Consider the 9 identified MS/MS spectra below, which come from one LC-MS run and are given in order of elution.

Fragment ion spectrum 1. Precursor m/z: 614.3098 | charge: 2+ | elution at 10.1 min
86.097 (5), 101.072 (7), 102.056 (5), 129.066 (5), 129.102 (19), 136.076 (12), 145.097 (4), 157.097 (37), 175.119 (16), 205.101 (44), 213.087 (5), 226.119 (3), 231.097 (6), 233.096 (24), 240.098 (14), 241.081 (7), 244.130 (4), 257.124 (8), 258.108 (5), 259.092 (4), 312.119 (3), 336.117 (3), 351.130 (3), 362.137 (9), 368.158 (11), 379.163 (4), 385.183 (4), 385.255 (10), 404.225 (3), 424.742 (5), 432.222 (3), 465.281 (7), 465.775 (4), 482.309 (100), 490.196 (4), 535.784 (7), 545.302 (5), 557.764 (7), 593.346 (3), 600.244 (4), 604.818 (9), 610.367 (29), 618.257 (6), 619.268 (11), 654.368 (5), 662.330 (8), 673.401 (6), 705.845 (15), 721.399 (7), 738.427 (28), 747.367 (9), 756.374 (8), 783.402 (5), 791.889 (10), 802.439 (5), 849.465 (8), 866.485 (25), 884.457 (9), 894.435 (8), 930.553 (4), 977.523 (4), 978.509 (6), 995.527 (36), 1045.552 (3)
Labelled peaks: imm(L/I) at 86.097, imm(Q) at 101.072, imm(E) at 102.056, y1 at 175.119, a2 at 205.101, int. QP at 226.119, b2 at 233.096, int. EQ-H2O at 240.098, int. QQ at 257.124, int. EQ at 258.108, b3 at 362.137, int. QQQ at 385.183, y3 at 385.255, y4-NH3 at 465.281, y4 at 482.309, b4 at 490.196, y5-NH3 at 593.346, b5-H2O at 600.244, y5 at 610.367, b5 at 618.257, y6-NH3 at 721.399, y6 at 738.427, y7-NH3 at 849.465, y7 at 866.485, y8-H2O at 977.523, y8-NH3 at 978.509, y8 at 995.527
Sequence: TMEQQQPPLR
ID confidence: very strong, 99%
Lower-ranked matches: nothing close

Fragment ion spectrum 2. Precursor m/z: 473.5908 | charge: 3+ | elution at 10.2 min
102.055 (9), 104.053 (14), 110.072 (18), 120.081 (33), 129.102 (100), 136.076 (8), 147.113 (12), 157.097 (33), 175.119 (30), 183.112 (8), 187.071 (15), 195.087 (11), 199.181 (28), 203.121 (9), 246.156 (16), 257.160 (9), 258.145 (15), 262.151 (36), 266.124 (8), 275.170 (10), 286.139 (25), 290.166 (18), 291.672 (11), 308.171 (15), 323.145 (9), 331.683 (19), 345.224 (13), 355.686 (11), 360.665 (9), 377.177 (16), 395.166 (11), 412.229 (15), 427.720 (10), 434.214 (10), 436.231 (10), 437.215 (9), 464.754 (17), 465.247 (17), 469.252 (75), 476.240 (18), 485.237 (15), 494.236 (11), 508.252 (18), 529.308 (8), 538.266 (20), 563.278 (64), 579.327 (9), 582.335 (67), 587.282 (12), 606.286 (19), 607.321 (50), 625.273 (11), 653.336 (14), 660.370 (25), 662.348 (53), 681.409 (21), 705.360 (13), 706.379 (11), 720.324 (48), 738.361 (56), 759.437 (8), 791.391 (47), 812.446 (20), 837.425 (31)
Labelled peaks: imm(E) at 102.055, imm(M) at 104.053, imm(H) at 110.072, y1-H2O at 129.102, y1 at 147.113, y2-H2O at 257.160, y2-NH3 at 258.145, y2 at 275.170, y5²⁺ at 291.672, int. HAV at 308.171, int. GHQ at 323.145, int. GEHA at 395.166, y3 at 412.229, int. IGHQ at 436.231, b4 at 437.215, y4 at 469.252, b5 at 508.252, a6 at 579.327, y5 at 582.335, b6 at 607.321, y12²⁺ at 653.336, y6 at 681.409, b7 at 738.361, y7 at 812.446, b8 at 837.425
Sequence: IGEHAVMVIGHQK
ID confidence: very strong, 98%
Lower-ranked matches: nothing close

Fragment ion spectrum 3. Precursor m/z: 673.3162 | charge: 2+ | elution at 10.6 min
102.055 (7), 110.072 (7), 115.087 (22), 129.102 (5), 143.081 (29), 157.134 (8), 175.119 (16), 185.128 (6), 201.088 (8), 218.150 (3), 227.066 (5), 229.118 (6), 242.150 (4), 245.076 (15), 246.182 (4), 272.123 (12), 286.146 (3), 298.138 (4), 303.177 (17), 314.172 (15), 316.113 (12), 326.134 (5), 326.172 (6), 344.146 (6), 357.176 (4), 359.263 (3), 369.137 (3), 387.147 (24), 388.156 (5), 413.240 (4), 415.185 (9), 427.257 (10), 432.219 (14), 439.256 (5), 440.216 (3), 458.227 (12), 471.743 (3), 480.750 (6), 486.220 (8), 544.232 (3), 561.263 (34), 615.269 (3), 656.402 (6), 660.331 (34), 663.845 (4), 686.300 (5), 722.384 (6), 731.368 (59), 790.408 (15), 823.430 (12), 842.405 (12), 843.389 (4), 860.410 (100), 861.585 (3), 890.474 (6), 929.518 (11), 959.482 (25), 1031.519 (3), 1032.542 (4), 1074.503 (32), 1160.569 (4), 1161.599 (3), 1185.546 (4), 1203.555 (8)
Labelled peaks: imm(E) at 102.055, a2 at 115.087, b2 at 143.081, y1 at 175.119, int. AE at 201.088, int. ED-H2O at 227.066, int. VE at 229.118, int. ED at 245.076, b3 at 272.123, y2-NH3 at 286.146, y2 at 303.177, int. AED at 316.113, int. EDV-H2O at 326.134, int. EDV at 344.146, b4-H2O at 369.137, b4 at 387.147, int. AEDV at 415.185, y3 at 432.219, a5 at 458.227, b5 at 486.220, y4-NH3 at 544.232, y4 at 561.263, b6 at 615.269, y5 at 660.331, b7 at 686.300, y6 at 731.368, y7-H2O at 842.405, y7-NH3 at 843.389, y7 at 860.410, y8 at 959.482, y9 at 1074.503, y10-H2O at 1185.546, y10 at 1203.555
Sequence: AAEDVEAVEEQR
ID confidence: very strong, 99%
Lower-ranked matches: nothing close

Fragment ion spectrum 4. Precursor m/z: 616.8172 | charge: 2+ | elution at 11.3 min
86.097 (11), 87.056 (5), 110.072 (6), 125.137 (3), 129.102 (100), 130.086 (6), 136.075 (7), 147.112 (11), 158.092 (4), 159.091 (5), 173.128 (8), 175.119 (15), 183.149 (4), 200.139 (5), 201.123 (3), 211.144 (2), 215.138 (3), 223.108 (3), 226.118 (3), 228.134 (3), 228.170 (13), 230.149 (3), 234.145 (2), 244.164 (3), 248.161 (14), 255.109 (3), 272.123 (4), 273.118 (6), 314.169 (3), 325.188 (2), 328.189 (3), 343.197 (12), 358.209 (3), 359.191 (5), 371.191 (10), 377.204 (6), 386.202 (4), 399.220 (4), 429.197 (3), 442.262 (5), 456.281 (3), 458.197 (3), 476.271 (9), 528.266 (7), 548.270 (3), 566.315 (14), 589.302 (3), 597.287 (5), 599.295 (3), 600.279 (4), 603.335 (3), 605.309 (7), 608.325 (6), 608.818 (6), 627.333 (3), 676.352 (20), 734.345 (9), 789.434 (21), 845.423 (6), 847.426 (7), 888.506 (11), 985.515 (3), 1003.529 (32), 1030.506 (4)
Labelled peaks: imm(L/I) at 86.097, imm(N) at 87.056, imm(H) at 110.072, y1-H2O at 129.102, y1-NH3 at 130.086, y1 at 147.112, y2 at 234.145, b3-H2O at 255.109, b3 at 273.118, a4 at 358.209, b4 at 386.202, y5 at 597.287, y6 at 734.345, y7 at 847.426
Sequence: GTNIIHFESSK
ID confidence: strong, 90%
Lower-ranked matches: nothing close

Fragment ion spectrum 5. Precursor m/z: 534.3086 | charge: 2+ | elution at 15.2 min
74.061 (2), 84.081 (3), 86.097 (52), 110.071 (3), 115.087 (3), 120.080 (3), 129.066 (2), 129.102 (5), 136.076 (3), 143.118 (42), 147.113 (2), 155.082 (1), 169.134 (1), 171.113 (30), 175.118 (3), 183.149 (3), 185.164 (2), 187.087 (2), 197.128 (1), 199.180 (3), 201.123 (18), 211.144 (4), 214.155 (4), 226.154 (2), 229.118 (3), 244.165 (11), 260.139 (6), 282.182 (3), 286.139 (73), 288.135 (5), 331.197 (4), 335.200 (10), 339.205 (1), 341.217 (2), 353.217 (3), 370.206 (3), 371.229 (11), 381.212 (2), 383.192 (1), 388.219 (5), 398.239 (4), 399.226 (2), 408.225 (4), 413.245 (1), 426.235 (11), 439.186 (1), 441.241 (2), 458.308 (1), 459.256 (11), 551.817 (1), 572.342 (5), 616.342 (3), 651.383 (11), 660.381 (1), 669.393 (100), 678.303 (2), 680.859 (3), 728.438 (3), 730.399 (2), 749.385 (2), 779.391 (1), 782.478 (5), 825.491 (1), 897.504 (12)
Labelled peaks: imm(K-NH3) at 84.081, imm(L/I) at 86.097, int. AG at 129.066, y1-H2O at 129.102, a2 at 143.118, y1 at 147.113, b2 at 171.113, int. IP-CO at 183.149, int. LD-CO at 201.123, int. IP at 211.144, y2-H2O at 226.154, int. LD at 229.118, y2 at 244.165, int. PLA at 282.182, b3 at 286.139, y3 at 331.197, y7²⁺ at 335.200, int. PLAG at 339.205, y4-H2O at 370.206, a4 at 371.229, b4-H2O at 381.212, y4 at 388.219, b4 at 399.226, int. PLAGS at 426.235, y5-H2O at 441.241, y5 at 459.256, y6 at 572.342, y7-H2O at 651.383, y7 at 669.393, y8 at 782.478, y9 at 897.504
Sequence: GLDIPLAGSPK
ID confidence: very strong, 99%
Lower-ranked matches: nothing close

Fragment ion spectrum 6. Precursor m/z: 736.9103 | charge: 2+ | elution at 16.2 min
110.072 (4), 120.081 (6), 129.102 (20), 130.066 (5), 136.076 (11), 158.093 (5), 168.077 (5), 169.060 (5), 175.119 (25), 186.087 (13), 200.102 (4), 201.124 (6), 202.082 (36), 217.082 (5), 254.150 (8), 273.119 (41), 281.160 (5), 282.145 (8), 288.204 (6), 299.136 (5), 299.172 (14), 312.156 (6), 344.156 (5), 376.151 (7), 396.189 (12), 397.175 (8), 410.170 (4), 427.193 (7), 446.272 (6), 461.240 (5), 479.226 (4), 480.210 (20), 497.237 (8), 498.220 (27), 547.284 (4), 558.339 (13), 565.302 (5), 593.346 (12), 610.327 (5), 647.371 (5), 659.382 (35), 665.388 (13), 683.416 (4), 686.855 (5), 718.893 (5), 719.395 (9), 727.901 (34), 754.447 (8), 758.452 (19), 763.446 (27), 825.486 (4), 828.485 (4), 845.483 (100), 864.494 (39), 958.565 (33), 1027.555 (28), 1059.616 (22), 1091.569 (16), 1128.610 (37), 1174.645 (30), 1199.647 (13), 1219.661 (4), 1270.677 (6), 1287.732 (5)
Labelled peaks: a2 at 158.093, b2-H2O at 168.077, b2-NH3 at 169.060, y1 at 175.119, b2 at 186.087, int. IS at 201.124, int. DT at 217.082, int. TGN at 273.119, b3-H2O at 281.160, b3-NH3 at 282.145, y2 at 288.204, b3 at 299.172, b4-H2O at 396.189, b4-NH3 at 397.175, b5-H2O at 497.237, b5-NH3 at 498.220, y5 at 558.339, b6-H2O at 610.327, y6 at 659.382, p-H2O²⁺ at 727.901, y7 at 758.452, y8 at 845.483, y9 at 958.565, y10 at 1059.616, y11 at 1174.645, y12 at 1287.732
Sequence: QGLDTISVTGNVLR
ID confidence: very strong, 99%
Lower-ranked matches: nothing close

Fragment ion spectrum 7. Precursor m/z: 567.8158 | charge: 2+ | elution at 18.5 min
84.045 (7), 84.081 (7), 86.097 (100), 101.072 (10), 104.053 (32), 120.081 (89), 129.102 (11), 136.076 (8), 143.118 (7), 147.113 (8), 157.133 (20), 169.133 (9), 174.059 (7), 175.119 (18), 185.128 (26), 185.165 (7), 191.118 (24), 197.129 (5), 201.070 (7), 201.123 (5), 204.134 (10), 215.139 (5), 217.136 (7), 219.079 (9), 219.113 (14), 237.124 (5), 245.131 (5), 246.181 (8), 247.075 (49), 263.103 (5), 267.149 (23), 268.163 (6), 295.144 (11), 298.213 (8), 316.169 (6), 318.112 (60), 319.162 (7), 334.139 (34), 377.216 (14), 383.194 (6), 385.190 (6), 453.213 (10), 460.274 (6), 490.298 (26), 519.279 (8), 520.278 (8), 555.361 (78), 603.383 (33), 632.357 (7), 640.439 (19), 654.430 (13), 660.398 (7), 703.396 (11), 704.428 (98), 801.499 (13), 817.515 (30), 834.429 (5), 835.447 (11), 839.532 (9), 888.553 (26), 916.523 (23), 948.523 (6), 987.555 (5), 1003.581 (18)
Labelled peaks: imm(L/I) at 86.097, imm(M) at 104.053, int. AL-CO at 157.133, y1 at 175.119, int. AL at 185.128, int. LT-H2O at 197.129, int. LT at 215.139, a2 at 219.079, b2 at 247.075, b3 at 318.112, y3 at 377.216, y4 at 490.298, y5 at 603.383, y6 at 704.428, y7 at 817.515, y8 at 888.553, y9 at 1003.581
Sequence: MDALTLLTTR
ID confidence: very strong, 99%
Lower-ranked matches: nothing close

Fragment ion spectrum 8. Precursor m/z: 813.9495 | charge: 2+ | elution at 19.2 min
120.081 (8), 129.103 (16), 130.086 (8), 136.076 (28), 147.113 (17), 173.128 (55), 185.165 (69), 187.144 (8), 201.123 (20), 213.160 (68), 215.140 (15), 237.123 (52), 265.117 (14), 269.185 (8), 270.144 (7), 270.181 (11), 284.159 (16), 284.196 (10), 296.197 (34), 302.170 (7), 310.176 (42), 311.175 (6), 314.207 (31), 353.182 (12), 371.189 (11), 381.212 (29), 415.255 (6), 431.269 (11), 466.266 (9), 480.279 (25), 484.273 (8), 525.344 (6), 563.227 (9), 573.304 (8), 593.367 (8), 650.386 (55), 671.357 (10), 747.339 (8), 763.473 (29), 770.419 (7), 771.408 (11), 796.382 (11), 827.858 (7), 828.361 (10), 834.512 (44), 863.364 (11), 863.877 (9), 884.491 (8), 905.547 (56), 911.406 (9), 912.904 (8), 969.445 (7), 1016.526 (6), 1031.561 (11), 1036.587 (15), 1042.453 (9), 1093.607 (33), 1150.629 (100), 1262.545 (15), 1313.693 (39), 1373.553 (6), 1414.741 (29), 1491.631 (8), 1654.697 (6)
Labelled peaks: y1-H2O at 129.103, y1-NH3 at 130.086, imm(Y) at 136.076, y1 at 147.113, a2 at 185.165, int. LT-CO at 187.144, b2 at 213.160, int. LT at 215.140, int. TY-CO at 237.123, int. TY at 265.117, int. GLV at 270.181, int. LGL at 284.196, b3-H2O at 296.197, y2 at 310.176, b3 at 314.207, y3 at 381.212, y4 at 480.279, b6-H2O at 573.304, y5 at 593.367, y6 at 650.386, y7 at 763.473, y8 at 834.512, y9 at 905.547, b11-H2O at 1016.526, y10 at 1036.587, y11 at 1093.607, y12 at 1150.629, y13 at 1313.693, y14 at 1414.741
Sequence: VLTYGGMAALGLVAYK
ID confidence: very strong, 99%
Lower-ranked matches: nothing close

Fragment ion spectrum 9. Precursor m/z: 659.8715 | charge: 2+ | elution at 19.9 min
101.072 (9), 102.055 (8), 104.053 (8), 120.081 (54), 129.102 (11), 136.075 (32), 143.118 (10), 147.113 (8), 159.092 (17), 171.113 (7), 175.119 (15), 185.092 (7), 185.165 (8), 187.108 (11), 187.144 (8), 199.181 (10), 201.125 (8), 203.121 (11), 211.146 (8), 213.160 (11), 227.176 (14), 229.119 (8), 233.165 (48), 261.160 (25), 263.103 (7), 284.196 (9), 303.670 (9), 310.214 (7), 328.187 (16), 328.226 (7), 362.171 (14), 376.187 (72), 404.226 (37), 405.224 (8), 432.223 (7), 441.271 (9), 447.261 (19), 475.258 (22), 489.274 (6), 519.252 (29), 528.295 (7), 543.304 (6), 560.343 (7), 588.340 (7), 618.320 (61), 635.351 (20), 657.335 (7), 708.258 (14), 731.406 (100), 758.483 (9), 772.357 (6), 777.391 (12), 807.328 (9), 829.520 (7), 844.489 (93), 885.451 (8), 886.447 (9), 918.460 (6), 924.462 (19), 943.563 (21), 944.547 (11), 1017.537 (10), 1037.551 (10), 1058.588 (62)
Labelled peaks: imm(F) at 120.081, y1 at 175.119, int. VL-CO at 185.165, int. LL-CO at 199.181, int. VL at 213.160, int. LL at 227.176, a2 at 233.165, b2 at 261.160, int. FD at 263.103, int. DVL at 328.187, int. FDV at 362.171, b3 at 376.187, y4 at 404.226, int. DVLL at 441.271, a4 at 447.261, b4 at 475.258, y5 at 519.252, a5 at 560.343, b5 at 588.340, y6 at 618.320, y7 at 731.406, y8 at 844.489, y9 at 943.563, y10 at 1058.588
Sequence: IFDVLLVDTAGR
ID confidence: very strong, 99%
Lower-ranked matches: nothing close

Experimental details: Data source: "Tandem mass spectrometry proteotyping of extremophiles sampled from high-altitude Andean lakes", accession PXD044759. Cells grown in liquid culture; proteins loaded on SP3 beads, reduced, alkylated and trypsin-digested; peptides analysed by shotgun LC-MS/MS on a Q Exactive HF. Sample details: organism: unclassified Chromatiaceae bacterium; strain: isolate SS13; material: cells. The peptides result from digestion with trypsin. Acquisition was done on Q Exactive HF.